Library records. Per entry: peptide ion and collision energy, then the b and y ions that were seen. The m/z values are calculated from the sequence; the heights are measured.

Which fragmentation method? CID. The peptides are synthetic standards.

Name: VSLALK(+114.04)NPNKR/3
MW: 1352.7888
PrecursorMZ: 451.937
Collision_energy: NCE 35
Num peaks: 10
187.108 7 b2
300.192 1 b3
314.680 1 y5++
371.229 2 b4
435.749 9 y6++
492.291 20 y7++
527.809 46 y8++
584.352 100 y9++
627.867 35 y10++
628.353 23 y5

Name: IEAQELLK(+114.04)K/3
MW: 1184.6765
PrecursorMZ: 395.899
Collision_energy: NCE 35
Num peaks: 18
147.113 4 y1
243.134 37 b2
251.671 11 y3++
308.213 17 y4++
314.171 5 b3
372.734 2 y5++
389.251 41 y2
436.764 6 y6++
442.230 10 b4
472.282 100 y7++
502.335 93 y3
520.293 2 b8++
536.803 75 y8++
571.272 66 b5
615.419 12 y4
684.356 19 b6
744.461 10 y5
797.440 2 b7

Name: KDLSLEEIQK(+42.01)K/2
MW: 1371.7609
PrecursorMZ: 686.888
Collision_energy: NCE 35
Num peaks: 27
244.129 21 b2
279.168 3 b5++
317.218 56 y2
343.690 6 b6++
357.213 30 b3
408.211 10 b7++
408.727 21 y6++
444.245 26 b4
445.277 41 y3
464.753 8 b8++
508.785 6 y8++
528.782 18 b9++
557.329 62 b5
558.361 100 y4
565.327 26 y9++
613.835 30 b10++
622.840 39 y10++
687.404 2 y5
815.415 35 b7
816.446 90 y6
928.499 45 b8
929.530 69 y7
1016.562 83 y8
1056.557 44 b9
1129.646 70 y9
1226.663 71 b10
1244.673 97 y10

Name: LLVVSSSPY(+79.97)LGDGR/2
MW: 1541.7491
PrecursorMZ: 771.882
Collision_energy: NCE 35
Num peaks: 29
227.175 6 b2
232.140 3 y2
326.244 22 b3
347.167 2 y3
404.189 6 y4
425.312 16 b4
429.181 4 y7++
472.697 14 y8++
512.344 19 b5
516.213 1 y9++
517.273 8 y5
559.729 5 y10++
599.376 20 b6
609.264 12 y11++
658.798 28 y12++
686.408 19 b7
715.340 5 y13++
760.303 21 y6
783.461 3 b8
857.355 100 y7
944.387 96 y8
1026.491 5 b9
1031.419 37 y9
1118.451 79 y10
1139.575 5 b10
1196.596 1 b11
1217.520 27 y11
1311.623 4 b12
1316.588 5 y12

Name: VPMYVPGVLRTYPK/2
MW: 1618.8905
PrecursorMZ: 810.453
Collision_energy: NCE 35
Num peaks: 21
244.166 2 y2
328.169 1 b3
491.232 24 b4
515.806 5 y9++
565.340 2 y10++
590.301 17 b5
646.872 4 y11++
664.378 2 y5
688.873 2 b12++
712.392 4 y12++
744.375 1 b7
760.918 22 y13++
777.462 6 y6
843.443 1 b8
933.552 3 y8
1030.604 100 y9
1112.629 2 b10
1129.673 11 y10
1292.736 4 y11
1376.740 10 b12
1423.777 3 y12

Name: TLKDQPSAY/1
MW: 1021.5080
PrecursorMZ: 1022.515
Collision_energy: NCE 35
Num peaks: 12
340.150 1 y3
343.234 2 b3
437.203 25 y4
458.261 13 b4
565.262 13 y5
586.320 91 b5
680.289 5 y6
683.372 9 b6
770.404 13 b7
808.384 57 y7
841.441 100 b8
921.468 3 y8